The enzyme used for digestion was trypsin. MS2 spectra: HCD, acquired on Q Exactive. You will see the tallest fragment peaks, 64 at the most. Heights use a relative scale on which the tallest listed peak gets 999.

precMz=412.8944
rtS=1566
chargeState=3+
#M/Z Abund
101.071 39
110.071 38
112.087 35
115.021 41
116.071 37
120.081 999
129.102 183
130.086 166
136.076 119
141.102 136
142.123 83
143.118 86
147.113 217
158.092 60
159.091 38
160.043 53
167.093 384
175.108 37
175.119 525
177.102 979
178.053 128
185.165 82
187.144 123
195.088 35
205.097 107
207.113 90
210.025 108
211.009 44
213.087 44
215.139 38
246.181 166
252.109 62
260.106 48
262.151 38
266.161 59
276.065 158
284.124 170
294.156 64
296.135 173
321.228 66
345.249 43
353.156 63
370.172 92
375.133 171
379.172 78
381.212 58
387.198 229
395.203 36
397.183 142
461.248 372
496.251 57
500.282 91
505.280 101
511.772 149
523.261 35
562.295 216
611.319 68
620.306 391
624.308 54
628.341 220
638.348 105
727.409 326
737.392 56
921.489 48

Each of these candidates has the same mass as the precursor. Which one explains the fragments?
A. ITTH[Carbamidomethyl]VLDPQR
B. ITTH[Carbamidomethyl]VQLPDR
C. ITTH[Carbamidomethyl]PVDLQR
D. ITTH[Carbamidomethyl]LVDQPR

Option B.

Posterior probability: 90%
Matched peaks:
ion	m/z
Q immonium	101.071
H immonium	110.071
R-NH3 immonium	112.087
y1-NH3	158.092
y1	175.119
a2	187.144
b2	215.139
y3-NH3	370.172
internal-TTH[Carbamidomethyl]-H2O	379.172
y3	387.198
internal-TH[Carbamidomethyl]V	395.203
internal-TTH[Carbamidomethyl]	397.183
y7++	461.248
internal-TTH[Carbamidomethyl]V	496.251
y4	500.282
y8++	511.772
internal-TH[Carbamidomethyl]VQ	523.261
y9++	562.295
y5-NH3	611.319
y5	628.341
y6	727.409
b6	737.392
y7	921.489